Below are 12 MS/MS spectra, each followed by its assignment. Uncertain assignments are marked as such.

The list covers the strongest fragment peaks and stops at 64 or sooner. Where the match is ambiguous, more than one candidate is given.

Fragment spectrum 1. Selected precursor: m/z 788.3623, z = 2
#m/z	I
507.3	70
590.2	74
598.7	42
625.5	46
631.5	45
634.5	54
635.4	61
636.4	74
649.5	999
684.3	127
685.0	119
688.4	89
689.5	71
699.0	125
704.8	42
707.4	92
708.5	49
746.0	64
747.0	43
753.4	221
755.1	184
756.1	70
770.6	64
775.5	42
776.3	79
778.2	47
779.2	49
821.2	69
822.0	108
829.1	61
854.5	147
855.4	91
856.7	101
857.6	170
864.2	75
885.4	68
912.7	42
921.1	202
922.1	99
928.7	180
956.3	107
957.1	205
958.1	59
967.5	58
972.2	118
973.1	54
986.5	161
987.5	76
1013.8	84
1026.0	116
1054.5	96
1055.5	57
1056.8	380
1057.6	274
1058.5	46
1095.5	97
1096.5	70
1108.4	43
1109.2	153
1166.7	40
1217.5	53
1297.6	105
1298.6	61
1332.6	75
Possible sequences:
  DYPDVTSYYLDPK - confident
Share of listed intensity explained: 25% | Cleavages seen: 7 of 12 | Protein: Beta-glucosidase (KP509_24G003600, A0A8T2RU61) | Organism: Ceratopteris richardii | Measured neutral mass: 1574.710 Da | Stretches of unproven order: D1-Y2, P3-V5, Y9-L10, P12-K13
Peaks accounted for:
m/z 590.2: b(5)
m/z 635.4: y(5)
m/z 649.5: y(11)++
m/z 778.2: b(7)
m/z 885.4: y(7)
m/z 986.5: y(8)
m/z 987.5: y(8) isotope
m/z 1217.5: b(10)
m/z 1297.6: y(11)
m/z 1298.6: y(11) isotope
m/z 1332.6: b(11)

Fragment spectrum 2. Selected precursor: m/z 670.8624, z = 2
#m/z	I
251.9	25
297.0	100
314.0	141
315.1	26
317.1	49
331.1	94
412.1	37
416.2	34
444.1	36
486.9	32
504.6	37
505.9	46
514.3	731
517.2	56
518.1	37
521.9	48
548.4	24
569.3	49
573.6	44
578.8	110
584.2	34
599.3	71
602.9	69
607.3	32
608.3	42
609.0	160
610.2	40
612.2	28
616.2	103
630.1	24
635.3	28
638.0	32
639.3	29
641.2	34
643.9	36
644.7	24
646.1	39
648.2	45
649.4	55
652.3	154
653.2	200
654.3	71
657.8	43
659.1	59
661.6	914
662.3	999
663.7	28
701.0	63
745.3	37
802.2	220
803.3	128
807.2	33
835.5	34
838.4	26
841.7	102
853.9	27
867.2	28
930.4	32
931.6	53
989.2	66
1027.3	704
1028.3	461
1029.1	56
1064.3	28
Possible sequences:
  QGQPQGEVTVGLK - confident
Share of listed intensity explained: 55% | Cleavages seen: 9 of 12 | Measured neutral mass: 1339.710 Da | Stretches of unproven order: Q1-G2, G11-K13
Peaks accounted for:
m/z 297.0: b(3)-NH3
m/z 314.0: b(3)
m/z 317.1: y(3)
m/z 416.2: y(4)
m/z 514.3: y(10)++
m/z 517.2: y(5)
m/z 578.8: y(11)++
m/z 599.3: y(6)-NH3
m/z 616.2: y(6)
m/z 661.6: parent-H2O++
m/z 745.3: y(7)
m/z 802.2: y(8)
m/z 803.3: y(8) isotope
m/z 807.2: b(8)-NH3
m/z 930.4: y(9)
m/z 1027.3: y(10)
m/z 1028.3: y(10) isotope
m/z 1064.3: b(11)-NH3

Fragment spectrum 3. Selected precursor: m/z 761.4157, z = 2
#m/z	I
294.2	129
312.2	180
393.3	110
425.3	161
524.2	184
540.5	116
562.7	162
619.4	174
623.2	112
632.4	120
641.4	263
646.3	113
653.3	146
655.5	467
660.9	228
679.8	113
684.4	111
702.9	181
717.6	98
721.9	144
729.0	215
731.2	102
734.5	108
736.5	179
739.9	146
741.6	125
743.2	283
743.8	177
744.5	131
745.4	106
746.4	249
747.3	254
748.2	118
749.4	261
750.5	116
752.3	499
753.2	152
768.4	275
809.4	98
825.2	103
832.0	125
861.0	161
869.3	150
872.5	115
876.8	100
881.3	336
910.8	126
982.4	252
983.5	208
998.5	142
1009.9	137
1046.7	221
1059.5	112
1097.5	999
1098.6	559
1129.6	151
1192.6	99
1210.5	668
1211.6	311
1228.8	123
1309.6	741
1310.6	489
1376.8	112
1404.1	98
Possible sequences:
  IVVLDTLDEMVFK - confident
Share of listed intensity explained: 55% | Cleavages seen: 9 of 12 | Measured neutral mass: 1520.817 Da | Stretches of unproven order: I1-V2, V11-K13
Peaks accounted for:
m/z 294.2: b(3)-H2O or y(2)
m/z 312.2: b(3)
m/z 393.3: y(3)
m/z 425.3: b(4)
m/z 524.2: y(4)
m/z 641.4: b(6)
m/z 653.3: y(5)
m/z 655.5: y(11)++
m/z 736.5: b(7)-H2O
m/z 752.3: parent-H2O++
m/z 768.4: y(6)
m/z 869.3: b(8)
m/z 881.3: y(7)
m/z 982.4: y(8)
m/z 998.5: b(9)
m/z 1097.5: y(9)
m/z 1098.6: y(9) isotope
m/z 1129.6: b(10)
m/z 1192.6: y(10)-H2O
m/z 1210.5: y(10)
m/z 1211.6: y(10) isotope
m/z 1309.6: y(11)
m/z 1310.6: y(11) isotope

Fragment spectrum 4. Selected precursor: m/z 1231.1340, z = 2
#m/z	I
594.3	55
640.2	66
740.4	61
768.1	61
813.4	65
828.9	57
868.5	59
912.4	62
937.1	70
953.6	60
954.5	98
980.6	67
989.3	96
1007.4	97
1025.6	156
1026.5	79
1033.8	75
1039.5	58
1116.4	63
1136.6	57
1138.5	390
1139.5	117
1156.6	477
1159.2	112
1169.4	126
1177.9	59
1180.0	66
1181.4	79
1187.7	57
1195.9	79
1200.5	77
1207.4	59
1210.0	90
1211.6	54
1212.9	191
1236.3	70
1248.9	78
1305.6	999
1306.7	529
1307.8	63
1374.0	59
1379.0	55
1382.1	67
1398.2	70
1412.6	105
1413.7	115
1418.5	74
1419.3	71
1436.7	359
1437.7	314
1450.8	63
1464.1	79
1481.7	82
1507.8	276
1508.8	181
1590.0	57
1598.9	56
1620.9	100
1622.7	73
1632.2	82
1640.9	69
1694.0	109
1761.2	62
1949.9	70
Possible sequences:
  LVEGLGGSQLAMPVEIVQFC(+57.02)WK - fairly confident
Share of listed intensity explained: 59% | Cleavages seen: 8 of 21 | Protein: ribose-5-phosphate isomerase (KP509_16G077200, A0A8T2T4B2) | Organism: Ceratopteris richardii | Measured neutral mass: 2460.253 Da | Stretches of unproven order: L1-L5, G6-Q9, P13-E15, I16-V17, F19-K22
Peaks accounted for:
m/z 640.2: y(4)
m/z 813.4: a(9)
m/z 954.5: b(10)
m/z 980.6: y(7)
m/z 1007.4: b(11)-H2O
m/z 1025.6: b(11)
m/z 1026.5: b(11) isotope
m/z 1138.5: b(12)-H2O
m/z 1139.5: b(12)-H2O isotope
m/z 1156.6: b(12)
m/z 1305.6: y(10)
m/z 1306.7: y(10) isotope
m/z 1436.7: y(11)
m/z 1437.7: y(11) isotope
m/z 1481.7: b(15)
m/z 1507.8: y(12)
m/z 1508.8: y(12) isotope
m/z 1620.9: y(13)
m/z 1694.0: b(17)
m/z 1949.9: y(17)

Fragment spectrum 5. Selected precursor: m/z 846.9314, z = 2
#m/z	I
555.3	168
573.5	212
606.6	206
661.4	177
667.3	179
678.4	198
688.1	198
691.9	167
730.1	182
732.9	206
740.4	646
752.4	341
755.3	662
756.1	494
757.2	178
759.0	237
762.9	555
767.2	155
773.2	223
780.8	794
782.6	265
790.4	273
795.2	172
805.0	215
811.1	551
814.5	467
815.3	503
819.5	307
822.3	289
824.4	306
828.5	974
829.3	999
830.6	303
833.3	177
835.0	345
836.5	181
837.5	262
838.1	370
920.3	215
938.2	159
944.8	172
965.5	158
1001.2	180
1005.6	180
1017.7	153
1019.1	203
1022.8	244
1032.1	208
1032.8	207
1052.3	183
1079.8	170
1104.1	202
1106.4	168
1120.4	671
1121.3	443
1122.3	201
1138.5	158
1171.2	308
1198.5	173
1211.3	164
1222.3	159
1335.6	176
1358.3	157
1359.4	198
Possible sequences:
  VSGDTIMM(+15.99)SPPLISTK - doubtful
  VSGDTIM(+15.99)MSPPLISTK - doubtful
The site of the modification is ambiguous.
Measured neutral mass: 1691.848 Da
Peaks accounted for, assuming the first:
m/z 555.3: b(6)-H2O
m/z 755.3: y(7)
m/z 833.3: b(8)-H2O
m/z 838.1: parent-H2O++
m/z 920.3: b(9)-H2O
m/z 938.2: b(9)
m/z 1120.4: y(10)
m/z 1121.3: y(10) isotope

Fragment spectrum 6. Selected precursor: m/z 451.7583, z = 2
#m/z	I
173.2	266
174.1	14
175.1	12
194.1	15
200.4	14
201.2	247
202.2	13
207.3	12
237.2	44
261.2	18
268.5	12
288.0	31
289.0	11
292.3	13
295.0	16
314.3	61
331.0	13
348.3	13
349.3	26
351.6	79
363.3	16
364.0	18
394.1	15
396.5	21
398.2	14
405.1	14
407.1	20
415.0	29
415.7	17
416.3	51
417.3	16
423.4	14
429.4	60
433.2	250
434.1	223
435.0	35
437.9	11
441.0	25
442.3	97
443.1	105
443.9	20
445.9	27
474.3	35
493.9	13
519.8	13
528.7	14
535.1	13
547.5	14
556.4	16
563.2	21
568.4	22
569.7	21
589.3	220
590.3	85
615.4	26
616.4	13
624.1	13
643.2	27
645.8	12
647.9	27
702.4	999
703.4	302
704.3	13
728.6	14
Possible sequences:
  SILDWLR - confident
Share of listed intensity explained: 61% | Cleavages seen: 4 of 6 | Protein: DJ-1/PfpI domain-containing protein (KP509_03G084100, A0A8T2V559) | Organism: Ceratopteris richardii | Measured neutral mass: 901.502 Da | Stretches of unproven order: S1-I2, L6-R7
Peaks accounted for:
m/z 173.2: a(2)
m/z 201.2: b(2)
m/z 314.3: b(3)
m/z 429.4: b(4)
m/z 443.1: parent-H2O++
m/z 474.3: y(3)
m/z 589.3: y(4)
m/z 590.3: y(4) isotope
m/z 615.4: b(5)
m/z 616.4: b(5) isotope
m/z 702.4: y(5)
m/z 703.4: y(5) isotope

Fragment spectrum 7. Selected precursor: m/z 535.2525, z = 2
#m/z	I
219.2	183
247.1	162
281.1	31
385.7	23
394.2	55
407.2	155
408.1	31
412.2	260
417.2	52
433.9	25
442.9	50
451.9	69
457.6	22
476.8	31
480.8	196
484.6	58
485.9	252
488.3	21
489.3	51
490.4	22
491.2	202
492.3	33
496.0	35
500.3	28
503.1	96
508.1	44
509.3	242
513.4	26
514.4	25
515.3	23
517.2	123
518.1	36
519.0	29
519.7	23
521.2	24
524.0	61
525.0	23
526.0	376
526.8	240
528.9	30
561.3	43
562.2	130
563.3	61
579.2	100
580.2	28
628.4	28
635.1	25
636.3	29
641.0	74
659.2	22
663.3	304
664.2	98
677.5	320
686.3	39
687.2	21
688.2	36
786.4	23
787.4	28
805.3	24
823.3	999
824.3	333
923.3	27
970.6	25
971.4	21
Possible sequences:
  VFC(+57.02)TAGSAEK - confident
Share of listed intensity explained: 62% | Cleavages seen: 7 of 9 | Protein: Enoyl reductase (ER) domain-containing protein (KP509_11G084200, A0A8T2TWP8) | Organism: Ceratopteris richardii | Measured neutral mass: 1068.490 Da | Stretches of unproven order: S7-E9
Peaks accounted for:
m/z 219.2: a(2)
m/z 247.1: b(2)
m/z 407.2: b(3)
m/z 408.1: b(3) isotope
m/z 412.2: y(8)++
m/z 417.2: y(4)-NH3
m/z 485.9: y(9)++
m/z 491.2: y(5)
m/z 492.3: y(5) isotope
m/z 526.0: parent-H2O++
m/z 561.3: b(5)-H2O
m/z 562.2: y(6)
m/z 563.3: y(6) isotope
m/z 579.2: b(5)
m/z 580.2: b(5) isotope
m/z 636.3: b(6)
m/z 663.3: y(7)
m/z 664.2: y(7) isotope
m/z 805.3: y(8)-H2O
m/z 823.3: y(8)
m/z 824.3: y(8) isotope
m/z 923.3: b(9)

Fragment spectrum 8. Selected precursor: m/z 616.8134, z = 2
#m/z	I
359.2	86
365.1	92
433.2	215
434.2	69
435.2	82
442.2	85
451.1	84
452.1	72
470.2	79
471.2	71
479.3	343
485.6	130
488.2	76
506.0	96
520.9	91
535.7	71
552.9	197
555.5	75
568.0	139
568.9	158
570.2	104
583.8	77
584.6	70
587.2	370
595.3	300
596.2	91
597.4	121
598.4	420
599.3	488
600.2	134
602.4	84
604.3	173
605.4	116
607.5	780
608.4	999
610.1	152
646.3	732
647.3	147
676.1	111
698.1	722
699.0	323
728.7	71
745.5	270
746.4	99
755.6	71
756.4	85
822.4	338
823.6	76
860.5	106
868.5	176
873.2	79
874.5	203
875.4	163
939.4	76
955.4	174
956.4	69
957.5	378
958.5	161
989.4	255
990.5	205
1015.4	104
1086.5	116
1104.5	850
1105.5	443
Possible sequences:
  KDDEVPALSMK - confident
Share of listed intensity explained: 41% | Cleavages seen: 8 of 10 | Protein: Desiccation-related protein PCC13-62 (KP509_19G026500, A0A8T2SMW8) | Organism: Ceratopteris richardii | Measured neutral mass: 1231.612 Da | Stretches of unproven order: P6-L8
Peaks accounted for:
m/z 359.2: b(3)
m/z 365.1: y(3)
m/z 470.2: b(4)-H2O
m/z 488.2: b(4)
m/z 552.9: y(10)++
m/z 570.2: b(5)-NH3
m/z 587.2: b(5)
m/z 607.5: parent-H2O++
m/z 646.3: y(6)
m/z 647.3: y(6) isotope
m/z 745.5: y(7)
m/z 746.4: y(7) isotope
m/z 868.5: b(8)
m/z 874.5: y(8)
m/z 955.4: b(9)
m/z 956.4: b(9) isotope
m/z 989.4: y(9)
m/z 990.5: y(9) isotope
m/z 1086.5: b(10)
m/z 1104.5: y(10)
m/z 1105.5: y(10) isotope

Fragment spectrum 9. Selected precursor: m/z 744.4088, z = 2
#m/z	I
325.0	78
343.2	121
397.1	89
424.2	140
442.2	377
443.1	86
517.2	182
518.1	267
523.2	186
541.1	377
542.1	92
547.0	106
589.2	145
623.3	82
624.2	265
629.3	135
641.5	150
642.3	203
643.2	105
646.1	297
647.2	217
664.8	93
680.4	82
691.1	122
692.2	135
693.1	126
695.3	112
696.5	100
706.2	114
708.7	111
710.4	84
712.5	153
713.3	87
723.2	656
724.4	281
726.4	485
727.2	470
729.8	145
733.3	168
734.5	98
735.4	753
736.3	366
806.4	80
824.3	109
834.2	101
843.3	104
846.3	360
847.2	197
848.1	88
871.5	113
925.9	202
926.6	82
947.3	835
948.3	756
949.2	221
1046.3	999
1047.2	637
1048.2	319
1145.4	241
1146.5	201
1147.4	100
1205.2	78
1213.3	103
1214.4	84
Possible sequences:
  TGALVVTVTENGAGAK - fairly confident
Share of listed intensity explained: 53% | Cleavages seen: 6 of 15 | Protein: PDZ domain-containing protein (KP509_31G033300, A0A8T2QWZ3) | Organism: Ceratopteris richardii | Measured neutral mass: 1486.803 Da | Stretches of unproven order: T1-L4, V8-T9, N11-K16
Peaks accounted for:
m/z 325.0: b(4)-H2O
m/z 343.2: b(4)
m/z 442.2: b(5)
m/z 443.1: b(5) isotope
m/z 517.2: y(6)
m/z 523.2: b(6)-H2O
m/z 541.1: b(6)
m/z 542.1: b(6) isotope
m/z 624.2: b(7)-H2O
m/z 642.3: b(7)
m/z 643.2: b(7) isotope
m/z 646.1: y(7)
m/z 713.3: a(8)
m/z 723.2: b(8)-H2O
m/z 724.4: b(8)-H2O isotope
m/z 735.4: parent-H2O++
m/z 824.3: b(9)-H2O
m/z 846.3: y(9)
m/z 847.2: y(9) isotope
m/z 947.3: y(10)
m/z 1046.3: y(11)
m/z 1047.2: y(11) isotope
m/z 1145.4: y(12)
m/z 1146.5: y(12) isotope

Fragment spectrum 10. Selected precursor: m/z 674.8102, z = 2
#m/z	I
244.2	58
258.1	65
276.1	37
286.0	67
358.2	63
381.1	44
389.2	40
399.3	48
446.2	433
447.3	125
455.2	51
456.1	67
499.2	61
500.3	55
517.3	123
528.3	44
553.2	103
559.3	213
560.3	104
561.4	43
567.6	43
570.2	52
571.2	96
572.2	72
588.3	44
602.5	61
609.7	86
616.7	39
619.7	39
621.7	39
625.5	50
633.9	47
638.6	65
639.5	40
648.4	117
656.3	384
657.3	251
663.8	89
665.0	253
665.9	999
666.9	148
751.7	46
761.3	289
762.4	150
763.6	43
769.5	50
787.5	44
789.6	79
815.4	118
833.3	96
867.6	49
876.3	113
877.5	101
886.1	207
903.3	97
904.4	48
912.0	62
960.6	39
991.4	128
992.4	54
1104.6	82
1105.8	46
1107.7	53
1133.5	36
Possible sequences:
  QSAADDPFAPSSR - confident
Share of listed intensity explained: 47% | Cleavages seen: 6 of 12 | Protein: Tyrosinase copper-binding domain-containing protein (KP509_03G065100, A0A8T2V3L4) | Organism: Ceratopteris richardii | Measured neutral mass: 1347.606 Da | Stretches of unproven order: Q1-S2, P7-F8, P10-R13
Peaks accounted for:
m/z 244.2: y(2)-H2O
m/z 358.2: b(4)
m/z 381.1: y(7)++
m/z 446.2: y(4)
m/z 447.3: y(4) isotope
m/z 455.2: b(5)-H2O
m/z 456.1: b(5)-NH3
m/z 499.2: y(5)-H2O
m/z 517.3: y(5)
m/z 570.2: b(6)-H2O
m/z 571.2: b(6)-NH3
m/z 588.3: b(6)
m/z 665.9: parent-H2O++
m/z 761.3: y(7)
m/z 762.4: y(7) isotope
m/z 815.4: b(8)-NH3
m/z 876.3: y(8)
m/z 903.3: b(9)
m/z 904.4: b(9) isotope
m/z 991.4: y(9)
m/z 992.4: y(9) isotope
m/z 1133.5: y(11)

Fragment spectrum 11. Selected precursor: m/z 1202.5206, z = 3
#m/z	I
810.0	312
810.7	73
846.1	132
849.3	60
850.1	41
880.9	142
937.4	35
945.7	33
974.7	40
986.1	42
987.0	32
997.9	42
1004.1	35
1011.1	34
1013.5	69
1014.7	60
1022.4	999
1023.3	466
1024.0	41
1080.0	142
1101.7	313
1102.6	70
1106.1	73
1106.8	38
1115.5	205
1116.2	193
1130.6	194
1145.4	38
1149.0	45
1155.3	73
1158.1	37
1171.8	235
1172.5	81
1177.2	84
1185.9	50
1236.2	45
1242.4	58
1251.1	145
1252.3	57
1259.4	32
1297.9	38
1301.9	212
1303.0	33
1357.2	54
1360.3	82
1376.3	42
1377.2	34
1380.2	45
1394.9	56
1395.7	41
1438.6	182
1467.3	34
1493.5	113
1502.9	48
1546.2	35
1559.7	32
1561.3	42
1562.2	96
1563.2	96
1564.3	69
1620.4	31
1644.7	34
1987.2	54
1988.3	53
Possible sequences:
  ESSPSDQSGETSAIADPGEAAPADQDKDSPSGSDTAK - fairly confident
Share of listed intensity explained: 53% | Cleavages seen: 15 of 36 | Protein: Uncharacterized protein (KP509_16G006300, A0A8T2SYF5) | Organism: Ceratopteris richardii | Measured neutral mass: 3604.540 Da | Stretches of unproven order: E1-S2, P4-S5, D6-Q7, G9-E10, S12-A13, P17-G18, P22-D28, S29-K37
Peaks accounted for:
m/z 810.0: y(16)++
m/z 849.3: y(9)
m/z 850.1: y(9) isotope
m/z 880.9: y(18)++
m/z 945.7: y(19)++
m/z 1022.4: y(21)++
m/z 1080.0: y(22)++
m/z 1101.7: y(34)+++
m/z 1115.5: y(23)++
m/z 1130.6: y(35)+++
m/z 1171.8: y(24)++
m/z 1251.1: y(26)++
m/z 1301.9: y(27)++
m/z 1394.9: y(29)++
m/z 1438.6: y(30)++
m/z 1493.5: y(31)-H2O++ or y(31)-NH3++
m/z 1559.7: y(32)++

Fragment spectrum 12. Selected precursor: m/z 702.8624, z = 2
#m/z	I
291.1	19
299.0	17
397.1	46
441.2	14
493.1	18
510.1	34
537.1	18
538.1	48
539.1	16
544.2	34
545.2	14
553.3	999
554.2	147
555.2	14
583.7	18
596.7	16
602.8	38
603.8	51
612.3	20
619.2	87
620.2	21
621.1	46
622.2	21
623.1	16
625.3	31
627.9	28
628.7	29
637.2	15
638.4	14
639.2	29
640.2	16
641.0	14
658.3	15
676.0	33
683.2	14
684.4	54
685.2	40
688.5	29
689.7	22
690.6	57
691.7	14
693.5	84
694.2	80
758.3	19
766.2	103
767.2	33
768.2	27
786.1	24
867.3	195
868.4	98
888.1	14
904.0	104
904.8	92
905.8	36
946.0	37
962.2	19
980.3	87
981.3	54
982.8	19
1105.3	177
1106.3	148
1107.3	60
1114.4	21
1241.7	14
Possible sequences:
  YGGFLTFGSLASGK - fairly confident
Share of listed intensity explained: 27% | Cleavages seen: 5 of 13 | Measured neutral mass: 1403.710 Da | Stretches of unproven order: Y1-F4, G8-A11, S12-K14
Peaks accounted for:
m/z 397.1: a(4)
m/z 510.1: a(5)
m/z 538.1: b(5)
m/z 539.1: b(5) isotope
m/z 544.2: y(6)-H2O
m/z 619.2: y(7)
m/z 620.2: y(7) isotope
m/z 639.2: b(6)
m/z 693.5: parent-H2O++
m/z 766.2: y(8)
m/z 767.2: y(8) isotope
m/z 786.1: b(7)
m/z 867.3: y(9)
m/z 868.4: y(9) isotope
m/z 980.3: y(10)
m/z 981.3: y(10) isotope
m/z 1114.4: b(11)

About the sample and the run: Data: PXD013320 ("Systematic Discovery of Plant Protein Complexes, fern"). The sample is from Ceratopteris richardii. Digest: trypsin. These spectra were measured on Orbitrap Fusion. Fragment tolerance: 0.5 m/z.